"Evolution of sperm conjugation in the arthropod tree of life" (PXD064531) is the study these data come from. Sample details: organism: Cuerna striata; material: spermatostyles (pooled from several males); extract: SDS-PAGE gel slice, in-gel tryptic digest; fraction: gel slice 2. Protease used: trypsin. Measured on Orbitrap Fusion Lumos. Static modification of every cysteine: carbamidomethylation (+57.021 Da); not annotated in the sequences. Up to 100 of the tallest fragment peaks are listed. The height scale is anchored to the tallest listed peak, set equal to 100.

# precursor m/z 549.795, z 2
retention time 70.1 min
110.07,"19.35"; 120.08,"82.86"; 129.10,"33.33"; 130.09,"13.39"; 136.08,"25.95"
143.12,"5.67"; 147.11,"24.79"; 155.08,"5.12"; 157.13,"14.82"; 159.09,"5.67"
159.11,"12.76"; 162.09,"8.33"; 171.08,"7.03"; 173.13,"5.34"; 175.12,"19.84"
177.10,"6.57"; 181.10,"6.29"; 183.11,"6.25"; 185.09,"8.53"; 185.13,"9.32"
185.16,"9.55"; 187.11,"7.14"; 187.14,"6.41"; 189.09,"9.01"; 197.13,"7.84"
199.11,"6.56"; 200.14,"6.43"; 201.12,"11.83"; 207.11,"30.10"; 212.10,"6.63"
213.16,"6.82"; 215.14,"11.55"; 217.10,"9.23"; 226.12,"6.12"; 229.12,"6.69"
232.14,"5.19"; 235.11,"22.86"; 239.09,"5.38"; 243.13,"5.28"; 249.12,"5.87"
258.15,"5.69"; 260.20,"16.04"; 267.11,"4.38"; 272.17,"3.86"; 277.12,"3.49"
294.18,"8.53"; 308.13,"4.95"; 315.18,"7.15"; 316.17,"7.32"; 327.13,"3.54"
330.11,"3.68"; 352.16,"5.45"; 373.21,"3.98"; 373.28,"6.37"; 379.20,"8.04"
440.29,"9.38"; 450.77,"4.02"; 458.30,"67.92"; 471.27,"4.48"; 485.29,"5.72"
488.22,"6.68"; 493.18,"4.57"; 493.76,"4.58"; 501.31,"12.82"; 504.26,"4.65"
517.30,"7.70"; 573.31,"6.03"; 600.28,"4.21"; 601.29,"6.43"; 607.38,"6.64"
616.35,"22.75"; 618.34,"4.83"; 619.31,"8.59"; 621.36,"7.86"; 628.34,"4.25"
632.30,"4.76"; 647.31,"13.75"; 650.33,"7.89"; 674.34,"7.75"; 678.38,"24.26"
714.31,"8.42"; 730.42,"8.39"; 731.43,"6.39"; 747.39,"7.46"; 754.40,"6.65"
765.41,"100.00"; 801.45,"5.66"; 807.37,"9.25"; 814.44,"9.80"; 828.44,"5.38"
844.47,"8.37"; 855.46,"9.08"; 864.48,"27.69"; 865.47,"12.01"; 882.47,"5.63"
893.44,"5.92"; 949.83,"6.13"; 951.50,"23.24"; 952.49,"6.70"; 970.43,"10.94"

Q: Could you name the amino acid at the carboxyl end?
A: Lysine, i.e. K.

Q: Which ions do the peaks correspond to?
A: y1 147.11, y2 260.20, y4 458.30, y5 621.36, y6 678.38, y7 765.41, y8 864.48, y9 951.50, b2 235.11, b9 952.49, y1-H2O 129.10, y1-NH3 130.09, y4-H2O 440.29, y7-H2O 747.39, b2-H2O 217.10, b3-H2O 316.17, a2 207.11, internal-SV-CO 159.11, internal-PT-H2O 181.10, internal-SV 187.11, internal-TL-CO 187.14, internal-TL-H2O 197.13, internal-PT 199.11, internal-TL 215.14, imm F 120.08, imm Y 136.08

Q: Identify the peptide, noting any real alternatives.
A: FSVSGYPTLK (high, 99%)

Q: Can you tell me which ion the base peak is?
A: At m/z 765.41: y7, corresponding to the last 7 residues (SGYPTLK), charge 1+.

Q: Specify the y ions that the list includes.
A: y1, y2, y4, y5, y6, y7, y8 and y9.

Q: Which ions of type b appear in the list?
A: b2 and b9.

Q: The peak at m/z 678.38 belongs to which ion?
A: m/z 678.38, ion y6, the last 6 residues (GYPTLK), charge 1+.